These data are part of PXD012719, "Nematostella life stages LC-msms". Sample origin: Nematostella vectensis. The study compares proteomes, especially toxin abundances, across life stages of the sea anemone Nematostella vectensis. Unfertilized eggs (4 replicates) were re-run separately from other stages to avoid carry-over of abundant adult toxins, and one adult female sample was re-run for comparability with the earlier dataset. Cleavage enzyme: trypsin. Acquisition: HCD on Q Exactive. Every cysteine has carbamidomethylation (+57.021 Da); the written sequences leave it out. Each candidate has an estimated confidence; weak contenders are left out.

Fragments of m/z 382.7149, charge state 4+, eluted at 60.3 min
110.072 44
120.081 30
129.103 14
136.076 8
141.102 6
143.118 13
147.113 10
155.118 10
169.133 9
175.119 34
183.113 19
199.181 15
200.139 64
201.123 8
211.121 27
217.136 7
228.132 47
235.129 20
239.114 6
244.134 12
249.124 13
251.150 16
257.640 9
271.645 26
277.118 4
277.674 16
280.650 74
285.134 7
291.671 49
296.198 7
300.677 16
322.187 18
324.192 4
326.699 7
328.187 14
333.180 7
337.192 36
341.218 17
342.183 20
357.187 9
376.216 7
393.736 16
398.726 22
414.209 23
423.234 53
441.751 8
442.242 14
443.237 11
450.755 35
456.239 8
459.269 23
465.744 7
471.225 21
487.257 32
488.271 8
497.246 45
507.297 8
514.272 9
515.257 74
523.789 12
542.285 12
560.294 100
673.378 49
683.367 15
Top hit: AREGTINLIHTFR
Est. probability: 99%
Mods: none
Calculated mass: 1526.8318 Da
Precursor error: -0.8 ppm
Explained intensity: 66%
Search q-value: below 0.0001
Neutral mass: 1526.830 Da
Stretches of unproven order: A1-E3
Identified fragments: immonium H 110.072, immonium F 120.081, y1+ 175.119, internal IN-CO 200.139, b2-NH3+ 211.121, internal IN 228.132, internal HT 239.114, b5-H2O++ 249.124, internal IH 251.150, y4-H2O++ 271.645, y4++ 280.650, y2+ 322.187, y5-H2O++ 328.187, y5++ 337.192, internal INL 341.218, b3+ 357.187, y6++ 393.736, b4+ 414.209, y3+ 423.234, y7-H2O++ 441.751, y7-NH3++ 442.242, y7++ 450.755, b5-H2O+ 497.246, y8++ 507.297, b5+ 515.257, y4-H2O+ 542.285, y4+ 560.294, y5+ 673.378